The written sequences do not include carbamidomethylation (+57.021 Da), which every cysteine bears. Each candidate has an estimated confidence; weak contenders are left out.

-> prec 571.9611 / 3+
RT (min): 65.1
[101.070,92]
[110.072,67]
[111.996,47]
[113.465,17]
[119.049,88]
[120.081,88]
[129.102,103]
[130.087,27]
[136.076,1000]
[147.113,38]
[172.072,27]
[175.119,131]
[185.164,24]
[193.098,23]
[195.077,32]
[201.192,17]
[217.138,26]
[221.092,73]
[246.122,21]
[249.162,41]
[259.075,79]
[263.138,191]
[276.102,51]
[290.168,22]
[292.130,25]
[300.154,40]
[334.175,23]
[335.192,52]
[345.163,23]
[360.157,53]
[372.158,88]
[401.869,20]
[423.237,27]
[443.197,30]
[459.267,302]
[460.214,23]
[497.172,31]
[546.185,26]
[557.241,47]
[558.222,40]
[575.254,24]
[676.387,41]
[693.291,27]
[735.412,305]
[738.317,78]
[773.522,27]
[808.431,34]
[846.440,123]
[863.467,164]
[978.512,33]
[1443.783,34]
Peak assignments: 175.119 y1+, 459.267 y4+, 735.412 y6+, 863.467 y7+, 276.102 b2+, 460.214 b4+, 575.254 b5+, 738.317 b6+, 846.440 y7-NH3+, 259.075 b2-NH3+, 372.158 b3-NH3+, 443.197 b4-NH3+, 557.241 b5-H2O+, 558.222 b5-NH3+, 101.070 a1+, 172.072 GN internal, 292.130 QY internal, 300.154 IAD internal, 334.175 YLG internal, 136.076 Imm-Y
Peptide call: QM(+15.99)IADYIQYLGNLR
Probability: 0.99
Close rivals: none
Calculated mass: 1712.8556 Da | Share of listed intensity explained: 66% | Cleavages seen: 8 of 13 | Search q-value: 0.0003 | From protein: Ribonucleoside-diphosphate reductase subunit beta (nrdF, S6A821) | Position in protein: 284-297 | Residues the ladder does not order: Q1-M2, I3-A4, Y9-L10, G11-L13

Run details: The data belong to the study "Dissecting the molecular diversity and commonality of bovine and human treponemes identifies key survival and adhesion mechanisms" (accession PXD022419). Sample details: organism: Treponema pedis; material: cell pellet. Protease used: trypsin. The instrument in this experiment was Q Exactive.